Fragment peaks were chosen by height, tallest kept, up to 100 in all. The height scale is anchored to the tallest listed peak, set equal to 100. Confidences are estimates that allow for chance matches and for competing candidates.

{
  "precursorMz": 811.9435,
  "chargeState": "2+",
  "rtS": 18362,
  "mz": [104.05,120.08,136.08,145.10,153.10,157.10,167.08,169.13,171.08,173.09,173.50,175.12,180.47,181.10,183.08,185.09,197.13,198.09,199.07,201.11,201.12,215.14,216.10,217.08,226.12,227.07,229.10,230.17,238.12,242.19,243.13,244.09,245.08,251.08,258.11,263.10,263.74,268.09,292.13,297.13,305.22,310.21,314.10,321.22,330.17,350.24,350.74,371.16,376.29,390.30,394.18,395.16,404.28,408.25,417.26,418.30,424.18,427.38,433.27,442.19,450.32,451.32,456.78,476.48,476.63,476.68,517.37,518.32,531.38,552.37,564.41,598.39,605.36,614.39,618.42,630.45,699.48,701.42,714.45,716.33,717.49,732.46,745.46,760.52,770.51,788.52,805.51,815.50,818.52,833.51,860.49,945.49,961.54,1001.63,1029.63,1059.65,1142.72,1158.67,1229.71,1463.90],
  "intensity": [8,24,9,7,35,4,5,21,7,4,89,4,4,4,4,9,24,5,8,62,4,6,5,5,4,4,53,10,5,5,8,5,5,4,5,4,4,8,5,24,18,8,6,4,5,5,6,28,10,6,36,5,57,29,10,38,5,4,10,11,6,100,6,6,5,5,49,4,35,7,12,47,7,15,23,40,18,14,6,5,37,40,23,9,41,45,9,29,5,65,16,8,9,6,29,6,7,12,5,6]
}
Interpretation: [TMTpro]-VIISAPSADAPMF 99%
Modified residues: a TMTpro tag on the N-terminus
Formula: C68[13C]7H120N14[15N]2O21S
Error: +0.9 ppm
Bond coverage: 8 of 12
Peak annotations:
| m/z | ion |
|---|---|
| 404.28 | b1 |
| 517.37 | b2 |
| 788.52 | b5 |
| 770.51 | b5-H2O |
| 630.45 | b3 |
| 717.49 | b4 |
| 394.18 | y3 |
| 371.16 | internal PSAD |
| 120.08 | imm F |
| 297.13 | y2 |
| 699.48 | b4-H2O |
| 305.22 | intact tag |
| 1158.67 | b9 |
| 442.19 | internal PSADA |
| 376.29 | a1 |
| 760.52 | a5 |
| 104.05 | imm M |
| 1229.71 | b10 |
| 258.11 | internal ADA |

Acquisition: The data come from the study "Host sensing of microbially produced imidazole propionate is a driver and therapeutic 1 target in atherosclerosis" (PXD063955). Organism of origin: Mus musculus. The peptides result from digestion with trypsin. Instrument: Orbitrap Fusion; fragmentation: HCD.